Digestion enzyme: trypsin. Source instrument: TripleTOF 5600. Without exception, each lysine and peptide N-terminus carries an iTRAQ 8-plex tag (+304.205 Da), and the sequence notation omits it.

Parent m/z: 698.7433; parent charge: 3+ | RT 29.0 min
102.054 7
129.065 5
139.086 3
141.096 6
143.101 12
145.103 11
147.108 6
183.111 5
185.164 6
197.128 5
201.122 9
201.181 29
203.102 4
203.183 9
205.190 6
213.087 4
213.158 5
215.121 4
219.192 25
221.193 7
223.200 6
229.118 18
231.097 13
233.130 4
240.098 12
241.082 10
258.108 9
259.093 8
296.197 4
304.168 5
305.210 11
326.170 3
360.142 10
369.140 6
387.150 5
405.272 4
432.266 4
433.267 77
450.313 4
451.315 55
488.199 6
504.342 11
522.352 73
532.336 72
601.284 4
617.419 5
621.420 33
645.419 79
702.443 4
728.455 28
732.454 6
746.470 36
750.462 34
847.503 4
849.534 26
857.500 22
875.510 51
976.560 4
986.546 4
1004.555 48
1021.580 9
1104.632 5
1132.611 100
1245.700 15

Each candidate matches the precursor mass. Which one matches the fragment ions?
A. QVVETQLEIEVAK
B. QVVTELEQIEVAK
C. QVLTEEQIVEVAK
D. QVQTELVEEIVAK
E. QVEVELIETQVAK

QVLTEEQIVEVAK, option C.

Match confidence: 99%
What each peak is: y1 = 451.32; y2 = 522.35; y3 = 621.42; y4 = 750.46; y5 = 849.53; b1 = 433.27; b2 = 532.34; b3 = 645.42; b4 = 746.47; b5 = 875.51; b6 = 1004.56; b7 = 1132.61; b8 = 1245.70; y4-H2O = 732.45; b4-H2O = 728.46; b5-H2O = 857.50; b6-H2O = 986.55; a1 = 405.27; a2 = 504.34; a3 = 617.42; a6 = 976.56; internal-VL-CO = 185.16; internal-VE-CO = 201.12; internal-TE-CO = 203.10; internal-TE-H2O = 213.09; internal-VL = 213.16; internal-VE = 229.12; internal-TE = 231.10; internal-EQ-H2O = 240.10; internal-EE-H2O = 241.08; internal-EQ = 258.11; internal-EE = 259.09; internal-EEQ-H2O = 369.14; internal-EEQ = 387.15; internal-TEEQ = 488.20; imm E = 102.05; intact tag = 305.21